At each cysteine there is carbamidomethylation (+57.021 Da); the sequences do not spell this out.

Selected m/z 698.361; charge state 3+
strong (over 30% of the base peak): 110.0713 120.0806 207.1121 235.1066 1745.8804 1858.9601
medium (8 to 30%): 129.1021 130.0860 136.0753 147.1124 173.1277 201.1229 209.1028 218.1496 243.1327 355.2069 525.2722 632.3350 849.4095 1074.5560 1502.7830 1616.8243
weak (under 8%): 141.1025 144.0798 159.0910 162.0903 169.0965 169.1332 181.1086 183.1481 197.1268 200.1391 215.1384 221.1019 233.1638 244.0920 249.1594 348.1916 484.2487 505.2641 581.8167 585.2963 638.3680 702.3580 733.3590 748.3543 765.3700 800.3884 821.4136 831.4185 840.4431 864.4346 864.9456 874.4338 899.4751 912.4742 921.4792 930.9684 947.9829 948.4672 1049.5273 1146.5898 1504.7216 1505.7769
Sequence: SFLENVIRDAVTYTEHAK
How sure: confident, 99%
Formula: C93H145N25O30
Calculated monoisotopic mass: 2092.0589 Da
Bond coverage: 14 of 17
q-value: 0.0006
From protein: Histone H4 (DASC09_001560, A0AAV5QDU9)
Location: 61-78
Observed mass: 2092.061 Da
Order not shown by the fragments: S1-F2, I7-D9
Interpreted peaks:
147.11 → y1
218.15 → y2
355.21 → y3
484.25 → y4
585.30 → y5
748.35 → y6
849.41 → y7
948.47 → y8
702.36 → y12^2+
1502.78 → y13
1616.82 → y14
1745.88 → y15
1858.96 → y16
235.11 → b2
348.19 → b3
1074.56 → b9
129.10 → y1-18
130.09 → y1-17
200.14 → y2-18
201.12 → y2-17
864.43 → y15-18^2+
864.95 → y15-17^2+
921.48 → y16-17^2+
207.11 → a2
181.11 → HA-28 internal
209.10 → HA internal
215.14 → LE-28 internal
243.13 → LE internal
244.09 → EN internal
110.07 → Imm-H
120.08 → Imm-F
136.08 → Imm-Y

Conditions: The protein sample was treated with trypsin for digestion. Tandem mass spectra were obtained on Q Exactive. These are deconvoluted peaks, so an ion of higher charge, the precursor included, can appear at its 1+ m/z.